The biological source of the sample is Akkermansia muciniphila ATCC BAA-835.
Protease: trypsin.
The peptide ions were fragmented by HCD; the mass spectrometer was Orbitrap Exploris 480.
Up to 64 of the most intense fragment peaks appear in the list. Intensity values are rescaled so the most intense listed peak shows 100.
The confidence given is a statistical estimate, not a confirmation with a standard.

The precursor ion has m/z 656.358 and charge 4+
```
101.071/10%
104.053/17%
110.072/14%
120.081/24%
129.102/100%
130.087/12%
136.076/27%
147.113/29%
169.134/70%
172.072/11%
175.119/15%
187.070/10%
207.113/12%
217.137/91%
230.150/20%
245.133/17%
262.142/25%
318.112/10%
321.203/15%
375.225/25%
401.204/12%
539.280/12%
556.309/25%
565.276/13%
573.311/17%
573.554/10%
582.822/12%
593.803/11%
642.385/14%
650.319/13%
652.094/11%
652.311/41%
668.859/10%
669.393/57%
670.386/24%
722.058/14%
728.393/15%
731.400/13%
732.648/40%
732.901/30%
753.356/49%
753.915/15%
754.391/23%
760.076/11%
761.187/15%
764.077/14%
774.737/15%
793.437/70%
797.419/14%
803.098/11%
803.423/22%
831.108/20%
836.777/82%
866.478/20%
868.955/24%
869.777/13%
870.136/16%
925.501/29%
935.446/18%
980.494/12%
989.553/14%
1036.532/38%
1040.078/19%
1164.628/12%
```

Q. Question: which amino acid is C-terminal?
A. Lysine (K)

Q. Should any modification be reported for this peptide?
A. No, none.

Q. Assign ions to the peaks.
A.
| m/z | ion |
|---|---|
| 147.113 | y1 +K |
| 262.142 | y2 +D |
| 375.225 | y3 +L |
| 1036.532 | y9 |
| 1164.628 | y10 +K |
| 582.822 | y10^2+ |
| 668.859 | y12^2+ +AT |
| 753.915 | y14^2+ +GI |
| 868.955 | y16^2+ +TE |
| 925.501 | y17^2+ +I |
| 989.553 | y18^2+ +K |
| 1040.078 | y19^2+ +T |
| 731.400 | y20^3+ +I |
| 793.437 | y22^3+ +GE |
| 245.133 | b2 +IM |
| 129.102 | y1-18 |
| 130.087 | y1-17 |
| 217.137 | a2 |
| 652.094 | precursor-17^4+ |
| 318.112 | int(MGE) |
| 401.204 | int(GEIT) |
| 104.053 | imm. M |
| 136.076 | imm. Y |

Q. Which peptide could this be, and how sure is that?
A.
1. IMGEITKITEGIATKGNYDLVLDK (secure)

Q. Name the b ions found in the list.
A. b2.

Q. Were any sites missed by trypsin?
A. The enzyme failed to cut after K7 and K15, giving a count of 2.

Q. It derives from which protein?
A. Outer membrane chaperone Skp (OmpH) (Amuc_0405, B2UND1), residues 133 to 156.

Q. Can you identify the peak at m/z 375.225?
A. mz=375.225; ion=y3; description=the last 3 residues (LDK), charge 1+